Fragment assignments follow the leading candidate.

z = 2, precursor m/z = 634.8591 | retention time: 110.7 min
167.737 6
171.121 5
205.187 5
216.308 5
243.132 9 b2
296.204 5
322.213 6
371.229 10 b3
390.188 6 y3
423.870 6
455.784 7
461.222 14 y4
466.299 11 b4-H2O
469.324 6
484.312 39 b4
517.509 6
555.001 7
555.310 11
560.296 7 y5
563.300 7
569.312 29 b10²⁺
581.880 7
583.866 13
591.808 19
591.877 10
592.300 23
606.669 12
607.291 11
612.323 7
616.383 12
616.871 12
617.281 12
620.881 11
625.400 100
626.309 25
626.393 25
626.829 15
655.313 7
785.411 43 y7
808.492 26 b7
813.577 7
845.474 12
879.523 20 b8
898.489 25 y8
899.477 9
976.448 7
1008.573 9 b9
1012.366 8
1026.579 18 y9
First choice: LEKLPQVAEEI - 0.99
Modifications: none | Monoisotopic mass: 1267.7024 Da | Explained intensity: 37% | Bonds covered: 8 of 10 | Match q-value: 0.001 | Organism: Homo sapiens | Neutral mass: 1267.704 Da | Residues whose order the peaks leave open: L1-E2, P5-Q6

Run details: Sample source (organism): Homo sapiens. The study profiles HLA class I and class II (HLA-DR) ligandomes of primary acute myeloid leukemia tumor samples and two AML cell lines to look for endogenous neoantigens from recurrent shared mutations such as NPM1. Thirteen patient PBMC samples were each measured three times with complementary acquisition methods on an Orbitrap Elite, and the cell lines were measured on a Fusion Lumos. Sample conditions: material: peripheral blood mononuclear cells; clinical group: acute myeloid leukemia; extract: HLA-bound peptides (immunoprecipitation). No protease digestion was performed before the peptides were measured. The peptide ions were fragmented by CID.